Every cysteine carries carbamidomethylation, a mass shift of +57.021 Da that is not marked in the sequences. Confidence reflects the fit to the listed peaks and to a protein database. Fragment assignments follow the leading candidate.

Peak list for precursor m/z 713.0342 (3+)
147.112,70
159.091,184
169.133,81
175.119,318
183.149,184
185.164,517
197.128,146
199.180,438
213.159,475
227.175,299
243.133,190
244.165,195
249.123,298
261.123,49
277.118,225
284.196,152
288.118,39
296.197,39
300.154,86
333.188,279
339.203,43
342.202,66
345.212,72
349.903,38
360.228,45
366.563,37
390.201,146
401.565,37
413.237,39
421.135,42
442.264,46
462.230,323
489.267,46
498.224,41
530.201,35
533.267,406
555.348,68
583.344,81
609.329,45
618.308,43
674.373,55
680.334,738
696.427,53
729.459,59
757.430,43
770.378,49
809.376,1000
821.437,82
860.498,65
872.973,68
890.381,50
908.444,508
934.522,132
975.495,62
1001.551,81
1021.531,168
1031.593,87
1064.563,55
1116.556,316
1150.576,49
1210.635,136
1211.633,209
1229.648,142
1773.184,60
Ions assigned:
y1 175.119
y3 333.188
y4 462.230
y5 533.267
y6 680.334
y7 809.376
y8 908.444
y9 1021.531
y10 1150.576
b2 227.175
b3 284.196
b6 583.344
b7 696.427
b11 1116.556
b12 1229.648
b12-H2O 1211.633
a2 199.180
a6 555.348
int LV-CO 185.164
int LV 213.159
int EI 243.133
int Q(+0.98)F-CO 249.123
int Q(+0.98)F 277.118
int EGT 288.118
int LGE 300.154
int ELV 342.202
int LGEI 413.237
int M(+15.99)SGE 421.135
int LVQ(+0.98)F 489.267
ID: IIGLGEIM(+15.99)SGELVQ(+0.98)FAEGTR
Confidence: 99%
Could also be: n/a
Mods: oxidation on M8 and deamidation on Q14 | Molecular formula: C93H153N23O32S | Precursor mass error: +1.6 ppm | Matched intensity: 74%

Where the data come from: The digesting enzyme was trypsin. MS/MS acquired on Q Exactive HF.